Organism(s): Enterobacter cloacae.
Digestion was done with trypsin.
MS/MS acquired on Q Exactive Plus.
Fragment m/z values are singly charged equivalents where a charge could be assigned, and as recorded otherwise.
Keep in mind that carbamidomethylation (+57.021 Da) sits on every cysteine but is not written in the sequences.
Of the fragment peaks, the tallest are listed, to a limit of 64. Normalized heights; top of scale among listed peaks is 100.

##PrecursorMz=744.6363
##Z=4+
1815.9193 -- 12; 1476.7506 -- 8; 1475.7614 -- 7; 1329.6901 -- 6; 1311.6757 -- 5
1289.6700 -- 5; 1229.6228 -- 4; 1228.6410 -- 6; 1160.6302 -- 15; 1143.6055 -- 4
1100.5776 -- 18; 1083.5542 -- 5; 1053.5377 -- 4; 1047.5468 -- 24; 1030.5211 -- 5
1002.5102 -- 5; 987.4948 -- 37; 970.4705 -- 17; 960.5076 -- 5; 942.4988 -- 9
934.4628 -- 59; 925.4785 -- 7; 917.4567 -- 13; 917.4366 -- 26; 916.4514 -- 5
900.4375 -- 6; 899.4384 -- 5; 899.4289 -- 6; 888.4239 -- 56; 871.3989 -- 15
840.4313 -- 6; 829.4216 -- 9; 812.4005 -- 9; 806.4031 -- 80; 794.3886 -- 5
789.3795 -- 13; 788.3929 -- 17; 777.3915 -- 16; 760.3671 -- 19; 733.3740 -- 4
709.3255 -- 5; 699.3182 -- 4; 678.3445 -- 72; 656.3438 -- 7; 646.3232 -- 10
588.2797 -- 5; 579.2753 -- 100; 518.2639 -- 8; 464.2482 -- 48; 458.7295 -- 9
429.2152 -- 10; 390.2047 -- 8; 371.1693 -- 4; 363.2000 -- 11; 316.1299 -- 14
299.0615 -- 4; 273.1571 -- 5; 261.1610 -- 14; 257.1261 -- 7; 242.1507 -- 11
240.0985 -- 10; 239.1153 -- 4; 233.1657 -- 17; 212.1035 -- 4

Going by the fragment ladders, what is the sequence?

The precursor appears at m/z 744.6363 with charge 4+; its neutral mass is 2974.516 Da.

Series: y; read from: C-terminus; start: water plus a proton (19.018):
y? 363.2000: +344.1822 = a stretch of undetermined residues
y? 464.2482: +101.0482 = T
y? 579.2753: +115.0271 = D
y? 678.3445: +99.0692 = V
y? 806.4031: +128.0586 = Q
y? 934.4628: +128.0597 = Q
y? 1047.5468: +113.0840 = L/I
y? 1160.6302: +113.0834 = L/I
y? 1289.6700: +129.0398 = E
y? 1475.7614: +186.0914 = W
End of the y ladder to MH+: 1499.76 = a stretch of undetermined residues

Reading from the N-terminal end, the b series starts at a proton (1.007):
b2 261.1610: +260.1537 = a gap that fits F + L/I (order open)
b3 390.2047: +129.0437 = E
b4 518.2639: +128.0592 = Q
b5 646.3232: +128.0593 = Q
b6 760.3671: +114.0439 = N
b7 888.4239: +128.0568 = Q
b8 987.4948: +99.0709 = V
b9 1100.5776: +113.0828 = L/I
b10 1228.6410: +128.0634 = Q
b11 1329.6901: +101.0491 = T
b? 1815.9193: +486.2292 = a stretch of undetermined residues

From b 1329.6901, y 1475.7614 and the neutral mass: 171.08 = K(+43.01)

These singly charged ions give only part of the sequence: <gap 260.1537>EQQNQVLQTK(+43.01)WELLQQVDT<gap 344.1822>. Each L may be isoleucine.

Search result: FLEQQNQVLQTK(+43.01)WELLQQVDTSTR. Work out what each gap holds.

Gap 260.1537 -> FL (260.152)
Gap 344.1822 -> STR (344.181)
The peptide's calculated mass is 2974.515 Da.

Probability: 0.90
Assigned peaks:
* 363.20 = y3
* 464.25 = y4
* 579.28 = y5
* 678.34 = y6
* 806.40 = y7
* 934.46 = y8
* 1047.55 = y9
* 1160.63 = y10
* 1289.67 = y11
* 1475.76 = y12
* 261.16 = b2
* 390.20 = b3
* 518.26 = b4
* 646.32 = b5
* 760.37 = b6
* 888.42 = b7
* 987.49 = b8
* 1100.58 = b9
* 1228.64 = b10
* 1329.69 = b11
* 1815.92 = b14
* 788.39 = y7-H2O
* 789.38 = y7-NH3
* 916.45 = y8-H2O
* 917.44 = y8-NH3
* 458.73 = y8-H2O²⁺
* 1030.52 = y9-NH3
* 1143.61 = y10-NH3
* 871.40 = b7-NH3
* 970.47 = b8-NH3
* 1083.55 = b9-NH3
* 1311.68 = b11-H2O
* 233.17 = a2
* 242.15 = int. LQ
* 257.13 = int. QQ
* 273.16 = int. TK(+43.01)
* 316.13 = int. WE
* 371.17 = int. QQN
* 429.22 = int. WEL
* 588.28 = int. TK(+43.01)WE